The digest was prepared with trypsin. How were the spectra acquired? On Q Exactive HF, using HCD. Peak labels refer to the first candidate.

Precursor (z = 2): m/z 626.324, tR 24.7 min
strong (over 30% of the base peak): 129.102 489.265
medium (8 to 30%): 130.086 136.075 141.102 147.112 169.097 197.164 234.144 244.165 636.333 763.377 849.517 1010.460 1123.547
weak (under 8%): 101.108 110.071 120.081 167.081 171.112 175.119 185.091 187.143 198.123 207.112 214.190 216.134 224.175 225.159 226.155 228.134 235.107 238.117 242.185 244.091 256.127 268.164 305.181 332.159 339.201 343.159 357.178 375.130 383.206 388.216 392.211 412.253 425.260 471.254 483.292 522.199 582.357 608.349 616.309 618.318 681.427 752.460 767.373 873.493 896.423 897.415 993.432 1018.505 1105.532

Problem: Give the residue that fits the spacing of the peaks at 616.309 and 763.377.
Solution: Gap: 147.068 | Match: phenylalanine (F) | Residue mass: 147.068

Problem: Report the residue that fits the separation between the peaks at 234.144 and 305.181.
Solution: The difference is 71.037, which corresponds to alanine (A), residue mass 71.037.

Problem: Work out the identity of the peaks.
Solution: 129.10: y1-H2O | 489.27: y5 | 234.14: y2 | 1010.46: y9 | 147.11: y1 | 636.33: y6 | 130.09: y1-NH3 | 1123.55: y10 | 763.38: b6 | 305.18: y3 | 101.11: a1 | 216.13: y2-H2O | 120.08: immonium F | 228.13: LN internal | 242.19: b2 | 767.37: y7 | 471.25: y5-H2O | 896.42: y8 | 375.13: NEM internal | 244.09: NE internal | 339.20: b3-NH3 | 392.21: y4 | 224.18: b2-H2O | 238.12: PSA-H2O internal | 343.16: PSAS internal | 1018.51: b9 | 616.31: b5 | 167.08: PS-H2O internal | 993.43: y9-NH3 | 256.13: PSA internal | 357.18: LNE internal | 225.16: b2-NH3 | 618.32: y6-H2O | 214.19: a2 | 332.16: FPS internal | 185.09: PS internal | 522.20: NEMF internal | 1105.53: b10

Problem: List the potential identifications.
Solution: KLNEMFPSASK (99%)

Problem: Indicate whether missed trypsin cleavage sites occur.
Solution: 1 missed: after K1.

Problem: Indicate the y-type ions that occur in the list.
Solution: y1, y2, y3, y4, y5, y6, y7, y8, y9 and y10.

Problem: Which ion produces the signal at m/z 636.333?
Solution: The annotation at m/z 636.333 is y6, which stands for the last 6 residues (FPSASK), charge 1+.

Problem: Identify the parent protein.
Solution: Protein kinase domain-containing protein (PCOR1329_LOCUS54166, A0ABN9V5Q1, Prorocentrum cordatum), residues 385 to 395.